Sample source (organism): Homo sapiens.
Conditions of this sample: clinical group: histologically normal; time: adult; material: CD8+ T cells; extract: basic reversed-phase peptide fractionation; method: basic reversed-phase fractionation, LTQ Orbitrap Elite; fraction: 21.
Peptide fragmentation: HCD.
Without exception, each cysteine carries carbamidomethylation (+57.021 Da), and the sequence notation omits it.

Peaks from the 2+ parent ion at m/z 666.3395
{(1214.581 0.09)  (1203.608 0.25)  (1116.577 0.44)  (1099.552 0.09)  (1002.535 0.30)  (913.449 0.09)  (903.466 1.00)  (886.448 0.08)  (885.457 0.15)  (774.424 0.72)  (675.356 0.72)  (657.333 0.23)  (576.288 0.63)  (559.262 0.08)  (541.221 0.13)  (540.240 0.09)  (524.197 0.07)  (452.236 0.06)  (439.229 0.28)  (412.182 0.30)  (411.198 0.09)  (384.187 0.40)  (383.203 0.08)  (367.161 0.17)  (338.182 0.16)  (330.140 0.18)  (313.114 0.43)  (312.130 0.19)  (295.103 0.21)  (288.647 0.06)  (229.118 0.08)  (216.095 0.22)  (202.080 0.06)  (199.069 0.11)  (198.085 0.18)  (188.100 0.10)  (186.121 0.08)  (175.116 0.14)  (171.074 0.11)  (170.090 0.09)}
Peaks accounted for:
175.12 y1
338.18 y2
439.23 y3
576.29 y4
675.36 y5
774.42 y6
903.47 y7
452.24 y7 2+
1002.54 y8
1116.58 y9
1203.61 y10
216.10 b2
330.14 b3
559.26 y4-NH3
885.46 y7-H2O
886.45 y7-NH3
1099.55 y9-NH3
198.09 b2-H2O
199.07 b2-NH3
312.13 b3-H2O
313.11 b3-NH3
411.20 b4-H2O
412.18 b4-NH3
540.24 b5-H2O
541.22 b5-NH3
188.10 a2
202.08 int SN
229.12 int VE
Best match: QSNVEVVHTYR (near certain)
Elemental formula: C57H90N18O19; Theoretical neutral mass: 1330.6630 Da; Mass error: +1.1 ppm; Intensity explained: 81%; Cleavages seen: 10 of 10